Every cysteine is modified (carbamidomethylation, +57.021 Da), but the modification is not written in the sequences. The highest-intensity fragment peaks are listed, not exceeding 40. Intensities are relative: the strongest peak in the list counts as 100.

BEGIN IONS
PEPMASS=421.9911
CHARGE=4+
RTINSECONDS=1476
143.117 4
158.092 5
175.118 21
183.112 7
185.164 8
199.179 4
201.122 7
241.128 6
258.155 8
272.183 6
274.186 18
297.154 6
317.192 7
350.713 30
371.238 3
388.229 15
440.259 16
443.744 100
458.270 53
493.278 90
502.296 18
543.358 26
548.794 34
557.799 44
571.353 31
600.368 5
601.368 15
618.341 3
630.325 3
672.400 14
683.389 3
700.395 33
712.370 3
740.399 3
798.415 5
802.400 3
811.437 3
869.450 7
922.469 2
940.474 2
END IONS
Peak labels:
158.092,y1-NH3
175.118,y1
183.112,int IS-H2O
201.122,int IS
241.128,b2-NH3
258.155,b2
317.192,y3
350.713,y7²⁺
371.238,b3
388.229,y4
440.259,b4-H2O
443.744,y9²⁺
458.270,b4
493.278,y10²⁺
543.358,a5
548.794,y11-H2O²⁺
557.799,y11²⁺
571.353,b5
672.400,a6
683.389,y7-NH3
700.395,b6
798.415,y8-NH3
869.450,y9-NH3
Assignment: TRISIEVADRGVAAAR
Confidence in the match: almost certain, 99%
PTMs: none
Theoretical neutral mass: 1683.9380 Da
Mass error: -1.6 ppm
Backbone bonds with an ion: 10 of 15
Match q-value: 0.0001
Neutral mass: 1683.935 Da

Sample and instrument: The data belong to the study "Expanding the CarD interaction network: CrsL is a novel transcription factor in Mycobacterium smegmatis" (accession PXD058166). The sample was prepared from Mycolicibacterium smegmatis. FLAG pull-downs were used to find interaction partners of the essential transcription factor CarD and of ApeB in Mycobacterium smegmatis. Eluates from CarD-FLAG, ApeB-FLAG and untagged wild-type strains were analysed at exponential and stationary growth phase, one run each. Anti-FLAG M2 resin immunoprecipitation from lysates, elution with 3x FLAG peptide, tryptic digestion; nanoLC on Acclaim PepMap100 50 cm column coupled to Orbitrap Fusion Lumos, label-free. Recorded for this sample: material: cells; genotype: ApeB-FLAG; treatment: anhydrotetracycline induction; dose: 10 ng/mL anhydrotetracycline; time: stationary phase (24 h); medium: Middlebrook 7H9 with 0.2% glycerol and 0.05% Tween 80; extract: anti-FLAG immunoprecipitation eluate. The digesting enzyme was trypsin. MS/MS on Orbitrap Fusion Lumos, fragmentation by HCD.